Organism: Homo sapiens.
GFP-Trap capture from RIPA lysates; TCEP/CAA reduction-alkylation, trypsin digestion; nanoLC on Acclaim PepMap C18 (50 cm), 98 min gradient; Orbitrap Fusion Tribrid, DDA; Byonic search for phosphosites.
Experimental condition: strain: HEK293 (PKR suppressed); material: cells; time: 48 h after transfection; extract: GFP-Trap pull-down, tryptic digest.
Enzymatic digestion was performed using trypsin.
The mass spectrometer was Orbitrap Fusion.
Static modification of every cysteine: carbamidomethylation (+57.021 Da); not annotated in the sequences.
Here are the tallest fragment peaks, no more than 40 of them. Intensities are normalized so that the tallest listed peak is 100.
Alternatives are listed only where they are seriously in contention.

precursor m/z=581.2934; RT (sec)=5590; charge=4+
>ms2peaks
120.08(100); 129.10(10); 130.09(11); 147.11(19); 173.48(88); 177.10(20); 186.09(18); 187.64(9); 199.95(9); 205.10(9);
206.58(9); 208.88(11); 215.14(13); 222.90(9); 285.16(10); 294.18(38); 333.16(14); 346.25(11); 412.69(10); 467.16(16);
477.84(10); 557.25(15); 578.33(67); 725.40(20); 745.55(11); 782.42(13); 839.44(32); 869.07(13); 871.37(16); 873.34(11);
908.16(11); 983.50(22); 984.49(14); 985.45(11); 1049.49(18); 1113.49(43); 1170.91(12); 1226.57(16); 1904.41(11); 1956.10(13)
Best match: FGM(ox)DFKEIELIGSGGFGQVFK, secure
Mods: oxidation on M3
Chemical formula: C108H160N24O31S
Intensity explained: 65%
Backbone bonds with an ion: 12 of 20
Protein match: Interferon-induced, double-stranded RNA-activated protein kinase (EIF2AK2, P19525)
Location: 263-283
Observed mass: 2321.144 Da
Explained peaks: 147.11 -> y1; 294.18 -> y2; 578.33 -> y5; 725.40 -> y6; 782.42 -> y7; 839.44 -> y8; 983.50 -> y10; 205.10 -> b2; 467.16 -> b4; 871.37 -> b7; 1113.49 -> b9; 557.25 -> b9^2+; 1226.57 -> b10; 129.10 -> y1-H2O; 130.09 -> y1-NH3; 1049.49 -> b9-CH4SO; 177.10 -> a2; 186.09 -> int GQ; 285.16 -> int GQV; 333.16 -> int FGQ; 120.08 -> Imm-F